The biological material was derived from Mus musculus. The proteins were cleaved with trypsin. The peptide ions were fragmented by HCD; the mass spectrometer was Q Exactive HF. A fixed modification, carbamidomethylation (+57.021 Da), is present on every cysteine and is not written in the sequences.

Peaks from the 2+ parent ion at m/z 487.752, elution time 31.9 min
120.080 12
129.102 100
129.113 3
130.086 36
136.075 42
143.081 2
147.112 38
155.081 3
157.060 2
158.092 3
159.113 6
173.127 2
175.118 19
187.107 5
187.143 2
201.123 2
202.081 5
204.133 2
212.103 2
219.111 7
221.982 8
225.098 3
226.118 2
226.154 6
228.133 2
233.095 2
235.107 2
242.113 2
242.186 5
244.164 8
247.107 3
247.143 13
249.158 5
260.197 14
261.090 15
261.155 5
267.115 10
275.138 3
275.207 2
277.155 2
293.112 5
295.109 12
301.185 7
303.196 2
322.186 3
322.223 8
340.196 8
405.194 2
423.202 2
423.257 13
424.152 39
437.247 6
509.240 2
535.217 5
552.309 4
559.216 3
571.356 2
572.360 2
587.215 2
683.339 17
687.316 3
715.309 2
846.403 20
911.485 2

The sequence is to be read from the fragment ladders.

Precursor at m/z 487.752 and 2+, hence neutral mass 973.489 Da.

The y-ion series, read from the C-terminus, with a start of 19.018 (water plus a proton):
y1 147.112: +128.094 = K
y2 260.197: +113.085 = L/I
y3 423.257: +163.060 = Y
y4 552.309: +129.052 = E
y5 683.339: +131.030 = M
y6 846.403: +163.064 = Y
Mass difference, last y ion to MH+: 128.09 = K

b ions in order from the N-terminus, measured from a proton (1.007):
b? 423.202: +422.195 = a stretch that the mass alone does not identify
b? 715.309: +292.107 = a gap that fits E + Y (order open)
(MH+ - H2O) less the final b ion: 241.18 = a gap that fits K + L/I (order open)

The matching sequence is KYMEYLK, which has a calculated mass of 973.494 Da. Caveat: nothing in these steps tells L from I.

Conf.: high
Peak annotations:
y1-H2O+ 129.102
immonium Y 136.075
internal-YME 424.152
y1+ 147.112
y1-NH3+ 130.086
y6+ 846.403
y5+ 683.339
y2+ 260.197
y3+ 423.257
y2-H2O+ 242.186
b4-NH3+ 535.217
y4+ 552.309
a5+ 687.316
b2-NH3+ 275.138
internal-YMEY 587.215
b5+ 715.309
b3-H2O+ 405.194
b3+ 423.202